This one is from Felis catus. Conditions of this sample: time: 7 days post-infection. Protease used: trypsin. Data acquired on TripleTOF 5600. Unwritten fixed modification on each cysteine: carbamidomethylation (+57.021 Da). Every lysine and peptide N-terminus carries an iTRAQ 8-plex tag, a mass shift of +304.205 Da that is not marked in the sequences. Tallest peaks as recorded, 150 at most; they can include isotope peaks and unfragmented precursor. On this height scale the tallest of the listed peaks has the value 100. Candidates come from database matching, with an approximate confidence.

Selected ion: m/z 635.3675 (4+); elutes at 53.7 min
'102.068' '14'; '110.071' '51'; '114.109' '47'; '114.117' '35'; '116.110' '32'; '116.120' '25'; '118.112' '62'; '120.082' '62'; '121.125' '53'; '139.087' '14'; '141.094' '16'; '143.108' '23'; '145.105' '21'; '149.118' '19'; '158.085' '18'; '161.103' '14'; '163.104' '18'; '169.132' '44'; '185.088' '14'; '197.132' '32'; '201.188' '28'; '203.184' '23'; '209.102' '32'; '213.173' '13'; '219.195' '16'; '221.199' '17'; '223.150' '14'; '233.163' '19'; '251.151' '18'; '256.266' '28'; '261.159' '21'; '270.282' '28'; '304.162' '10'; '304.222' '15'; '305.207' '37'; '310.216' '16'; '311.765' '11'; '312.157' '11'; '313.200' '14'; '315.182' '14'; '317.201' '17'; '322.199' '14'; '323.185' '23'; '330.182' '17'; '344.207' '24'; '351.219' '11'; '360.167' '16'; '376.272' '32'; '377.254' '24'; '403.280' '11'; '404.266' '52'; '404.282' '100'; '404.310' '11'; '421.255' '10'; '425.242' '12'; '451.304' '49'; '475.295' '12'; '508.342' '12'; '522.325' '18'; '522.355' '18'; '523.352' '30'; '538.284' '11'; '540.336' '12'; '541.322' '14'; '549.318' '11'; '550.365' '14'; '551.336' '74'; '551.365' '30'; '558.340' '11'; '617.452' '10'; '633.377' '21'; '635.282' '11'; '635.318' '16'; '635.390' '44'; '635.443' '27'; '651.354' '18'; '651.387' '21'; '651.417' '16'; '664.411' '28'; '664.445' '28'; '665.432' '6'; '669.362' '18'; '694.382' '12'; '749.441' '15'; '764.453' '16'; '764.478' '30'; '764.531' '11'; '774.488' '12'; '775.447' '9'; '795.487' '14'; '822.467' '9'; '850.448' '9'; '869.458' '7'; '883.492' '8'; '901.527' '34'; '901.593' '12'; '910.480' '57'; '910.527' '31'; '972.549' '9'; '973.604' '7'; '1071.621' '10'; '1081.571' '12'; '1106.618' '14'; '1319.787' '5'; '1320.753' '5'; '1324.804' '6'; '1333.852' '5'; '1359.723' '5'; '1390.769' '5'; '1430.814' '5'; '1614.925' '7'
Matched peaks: 522.355 y_2, 651.387 y_3, 764.478 y_4, 901.527 y_5, 1319.787 y_9, 404.282 b_1, 664.445 b_3, 795.487 b_4, 1106.618 b_7, 633.377 y_3-H2O, 317.201 y_3-H2O++, 523.352 a_2, 110.071 immonium H, 114.109 reporter, 114.117 reporter, 116.110 reporter, 116.120 reporter, 118.112 reporter
Interpretation: VFLMDPVIFTVAHLEAK [confident]
Modified residues: only the fixed ones; Formula: C106[13C]14H192N26[15N]2O29S; Monoisotopic mass: 2537.4541 Da; Mass error: -5.2 ppm; Matched intensity: 25%; Backbone bonds with an ion: 9 of 16; Protein match: Adhesion G protein-coupled receptor L1 (ADGRL1, A0ABI7Z6M1); Protein positions: 778-794